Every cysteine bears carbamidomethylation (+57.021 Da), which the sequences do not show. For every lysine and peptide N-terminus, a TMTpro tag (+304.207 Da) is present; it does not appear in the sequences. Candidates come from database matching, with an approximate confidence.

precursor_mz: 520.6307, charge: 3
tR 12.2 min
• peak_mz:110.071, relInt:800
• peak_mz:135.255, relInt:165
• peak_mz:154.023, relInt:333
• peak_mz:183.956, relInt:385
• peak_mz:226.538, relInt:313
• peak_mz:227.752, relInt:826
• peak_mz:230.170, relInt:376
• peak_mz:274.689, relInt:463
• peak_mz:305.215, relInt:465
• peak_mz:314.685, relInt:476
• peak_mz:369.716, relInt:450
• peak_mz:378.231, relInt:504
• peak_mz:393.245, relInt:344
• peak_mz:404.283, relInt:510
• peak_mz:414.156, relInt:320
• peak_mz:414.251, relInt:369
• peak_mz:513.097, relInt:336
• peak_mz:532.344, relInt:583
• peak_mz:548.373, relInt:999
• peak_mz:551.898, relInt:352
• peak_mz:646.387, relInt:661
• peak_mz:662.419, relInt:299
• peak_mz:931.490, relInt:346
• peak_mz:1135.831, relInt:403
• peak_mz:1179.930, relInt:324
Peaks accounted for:
548.373	y2+ +PK
274.689	y2++
662.419	y3+ +N
404.283	b1+ +V
532.344	b2+ +Q
646.387	b3+ +N
110.071	imm(H)
305.215	intact tag
ID: VQNHDNPK (high)
Modified residues: only the fixed ones; Calculated mass: 1558.8713 Da; Intensity explained: 42%; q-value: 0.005; Protein: Iron-sulfur clusters transporter ABCB7, mitochondrial (ABCB7, O75027); Position in protein: 712-719; Residues the ladder does not order: H4-D5, P7-K8

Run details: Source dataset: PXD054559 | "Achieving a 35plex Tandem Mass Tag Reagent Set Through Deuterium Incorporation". Sample from Homo sapiens. The sample: material: cells. The protein sample was treated with trypsin for digestion. Ions fragmented via HCD.